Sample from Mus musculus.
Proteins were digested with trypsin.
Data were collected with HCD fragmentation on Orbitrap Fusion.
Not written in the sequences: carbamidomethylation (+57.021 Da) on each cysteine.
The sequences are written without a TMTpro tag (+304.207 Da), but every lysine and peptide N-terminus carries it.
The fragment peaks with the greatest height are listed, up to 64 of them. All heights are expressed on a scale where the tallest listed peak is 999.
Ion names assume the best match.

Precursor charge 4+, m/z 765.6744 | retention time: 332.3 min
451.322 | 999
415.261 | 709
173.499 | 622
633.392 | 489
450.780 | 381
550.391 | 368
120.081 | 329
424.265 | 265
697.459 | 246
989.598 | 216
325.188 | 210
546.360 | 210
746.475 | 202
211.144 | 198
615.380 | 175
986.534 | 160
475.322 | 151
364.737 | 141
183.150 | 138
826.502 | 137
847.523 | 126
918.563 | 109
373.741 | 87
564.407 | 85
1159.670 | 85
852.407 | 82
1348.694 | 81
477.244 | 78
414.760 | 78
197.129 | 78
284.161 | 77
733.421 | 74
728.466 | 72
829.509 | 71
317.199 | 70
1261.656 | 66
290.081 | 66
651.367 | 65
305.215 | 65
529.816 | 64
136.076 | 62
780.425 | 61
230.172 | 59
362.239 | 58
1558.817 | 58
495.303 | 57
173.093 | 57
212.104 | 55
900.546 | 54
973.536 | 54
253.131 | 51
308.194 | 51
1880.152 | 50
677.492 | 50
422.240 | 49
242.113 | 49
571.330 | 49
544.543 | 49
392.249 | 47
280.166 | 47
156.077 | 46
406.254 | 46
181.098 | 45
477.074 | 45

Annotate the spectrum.
120.08 [F immonium], 173.09 [internal TA], 183.15 [internal PL-CO], 211.14 [internal PL], 212.10 [internal NP], 290.08 [internal CE], 305.22 [cleaved tag], 325.19 [internal PLN], 362.24 [b1], 422.24 [internal PLNP], 451.32 [y1], 475.32 [b2], 546.36 [b3], 550.39 [y2], 615.38 [b4-H2O], 633.39 [b4], 697.46 [y3], 728.47 [b5-H2O], 746.48 [b5], 826.50 [y4], 829.51 [b6-H2O], 847.52 [b6], 900.55 [b7-H2O], 918.56 [b7], 986.53 [y5], 989.60 [b8], 1159.67 [b10-H2O], 1261.66 [y7], 1348.69 [y8]

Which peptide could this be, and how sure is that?
GIASLTAASTPLNPLSFQCEFVK
Confidence: firm